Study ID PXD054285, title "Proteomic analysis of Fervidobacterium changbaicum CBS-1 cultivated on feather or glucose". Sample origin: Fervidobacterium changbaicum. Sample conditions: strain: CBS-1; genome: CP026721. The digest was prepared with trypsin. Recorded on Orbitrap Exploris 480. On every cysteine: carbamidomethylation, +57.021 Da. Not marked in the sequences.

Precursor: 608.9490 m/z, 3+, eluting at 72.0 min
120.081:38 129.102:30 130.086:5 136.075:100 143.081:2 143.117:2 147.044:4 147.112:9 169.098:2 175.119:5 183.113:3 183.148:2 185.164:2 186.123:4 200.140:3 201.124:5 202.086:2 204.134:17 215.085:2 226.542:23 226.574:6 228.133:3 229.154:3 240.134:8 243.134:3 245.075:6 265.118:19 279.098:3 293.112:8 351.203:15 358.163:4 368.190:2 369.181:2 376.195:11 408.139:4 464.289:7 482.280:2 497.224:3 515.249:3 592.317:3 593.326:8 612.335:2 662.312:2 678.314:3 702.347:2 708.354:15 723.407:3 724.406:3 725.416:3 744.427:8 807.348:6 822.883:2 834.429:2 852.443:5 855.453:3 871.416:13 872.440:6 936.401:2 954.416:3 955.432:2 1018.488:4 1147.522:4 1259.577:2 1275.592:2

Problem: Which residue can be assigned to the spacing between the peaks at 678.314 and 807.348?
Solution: Spacing 129.034 -> glutamate (E), residue mass 129.043.

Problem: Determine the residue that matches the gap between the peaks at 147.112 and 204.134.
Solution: Between the peaks lies a gap of 57.022, matching glycine (G), for which the residue mass is 57.021.

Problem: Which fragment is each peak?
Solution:
immonium F	120.081
y1-H2O	129.102
y1-NH3	130.086
immonium Y	136.075
y1	147.112
y2-H2O	186.123
y2	204.134
internal EL	243.134
internal DE	245.075
a2	265.118
internal YD	279.098
b2	293.112
y3	351.203
internal YDE	408.139
y4	464.289
y5	593.326
b5	678.314
y11^2+	702.347
y6	708.354
b6	807.348
y13-NH3^2+	822.883
y7	871.416
b7-H2O	936.401
b7	954.416
y8	1018.488
y9	1147.522
y10	1275.592

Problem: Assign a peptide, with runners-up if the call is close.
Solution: YEEKQEFYDELFGK, probability 99%

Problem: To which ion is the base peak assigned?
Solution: It is immonium Y at m/z 136.075: the immonium ion of tyrosine.